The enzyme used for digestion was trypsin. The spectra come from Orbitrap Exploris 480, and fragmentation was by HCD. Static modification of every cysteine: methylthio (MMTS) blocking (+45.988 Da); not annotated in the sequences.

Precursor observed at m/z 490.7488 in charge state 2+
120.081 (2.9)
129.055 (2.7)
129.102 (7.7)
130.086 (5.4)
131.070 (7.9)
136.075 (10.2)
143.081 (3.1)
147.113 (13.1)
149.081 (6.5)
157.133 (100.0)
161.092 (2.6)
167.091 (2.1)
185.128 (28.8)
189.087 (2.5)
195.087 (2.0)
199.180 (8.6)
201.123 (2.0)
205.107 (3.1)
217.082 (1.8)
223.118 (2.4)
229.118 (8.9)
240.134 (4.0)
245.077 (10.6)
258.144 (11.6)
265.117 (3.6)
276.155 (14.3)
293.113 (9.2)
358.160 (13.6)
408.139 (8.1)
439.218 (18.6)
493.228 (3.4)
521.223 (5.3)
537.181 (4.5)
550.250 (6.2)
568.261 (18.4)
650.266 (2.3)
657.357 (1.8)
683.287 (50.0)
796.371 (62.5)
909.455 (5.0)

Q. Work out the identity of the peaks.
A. 129.102 y1-H2O; 130.086 y1-NH3; 136.075 imm(Y); 147.113 y1; 157.133 a2; 185.128 b2; 201.123 int(ID-CO); 217.082 int(DE-CO); 229.118 int(ID); 245.077 int(DE); 258.144 y2-H2O; 265.117 int(EY-CO); 276.155 y2; 293.113 int(EY); 358.160 int(IDE); 408.139 int(DEY); 439.218 y3; 521.223 int(IDEY); 537.181 int(DEYE); 550.250 y4-H2O; 568.261 y4; 683.287 y5; 796.371 y6; 909.455 y7

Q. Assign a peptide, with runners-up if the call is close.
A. ALIDEYEK
Probability correct: 0.99
Competing matches: none close